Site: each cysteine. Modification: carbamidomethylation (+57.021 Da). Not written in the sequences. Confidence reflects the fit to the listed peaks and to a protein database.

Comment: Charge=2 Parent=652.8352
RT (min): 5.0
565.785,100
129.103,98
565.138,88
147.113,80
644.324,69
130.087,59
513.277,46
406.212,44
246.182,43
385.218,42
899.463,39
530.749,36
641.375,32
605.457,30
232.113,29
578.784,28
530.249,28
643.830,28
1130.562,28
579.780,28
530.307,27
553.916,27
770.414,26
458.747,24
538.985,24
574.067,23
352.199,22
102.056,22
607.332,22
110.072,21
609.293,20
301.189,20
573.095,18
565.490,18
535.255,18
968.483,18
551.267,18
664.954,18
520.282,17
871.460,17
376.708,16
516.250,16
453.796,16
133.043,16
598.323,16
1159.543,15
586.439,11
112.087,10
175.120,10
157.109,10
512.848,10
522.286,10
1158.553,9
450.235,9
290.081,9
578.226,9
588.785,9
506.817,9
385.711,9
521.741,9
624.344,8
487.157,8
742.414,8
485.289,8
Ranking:
1. RVEQKEECVK: 99%
Precursor mass error: +0.3 ppm
Backbone bonds with an ion: 7 of 9
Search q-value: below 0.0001
From protein: Transferrin receptor protein 1 (Tfrc, Q62351)
Protein positions: 91-100
Taxon: Mus musculus
Measured neutral mass: 1303.656 Da
Order not fixed by the main ion series: R1-E3
Peak identities: 102.056 [immonium E]; 112.087 [immonium R-NH3]; 129.103 [y(1)-H2O]; 130.087 [y(1)-NH3]; 133.043 [immonium C(cam)]; 147.113 [y(1)]; 246.182 [y(2)]; 290.081 [internal-EC]; 376.708 [b(6)-H2O++]; 385.218 [b(3)]; 385.711 [b(6)++]; 406.212 [y(3)]; 450.235 [b(7)++]; 513.277 [b(4)]; 516.250 [y(8)-H2O++]; 521.741 [b(8)-NH3++]; 530.249 [b(8)++]; 530.749 [b(8)++ isotope]; 535.255 [y(4)]; 565.785 [y(9)-H2O++]; 579.780 [b(9)++]; 624.344 [b(5)-NH3]; 641.375 [b(5)]; 643.830 [p-H2O++]; 644.324 [p-NH3++]; 770.414 [b(6)]; 871.460 [a(7)]; 899.463 [b(7)]; 1130.562 [y(9)-H2O]; 1158.553 [b(9)]

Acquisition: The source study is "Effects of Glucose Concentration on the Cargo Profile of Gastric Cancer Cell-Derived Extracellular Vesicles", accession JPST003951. Sample source (organism): Mus musculus. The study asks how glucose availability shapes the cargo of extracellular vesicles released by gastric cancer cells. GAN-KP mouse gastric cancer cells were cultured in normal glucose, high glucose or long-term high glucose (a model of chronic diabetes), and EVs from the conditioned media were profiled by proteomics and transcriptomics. enzyme=trypsin. Acquisition was done on Q Exactive.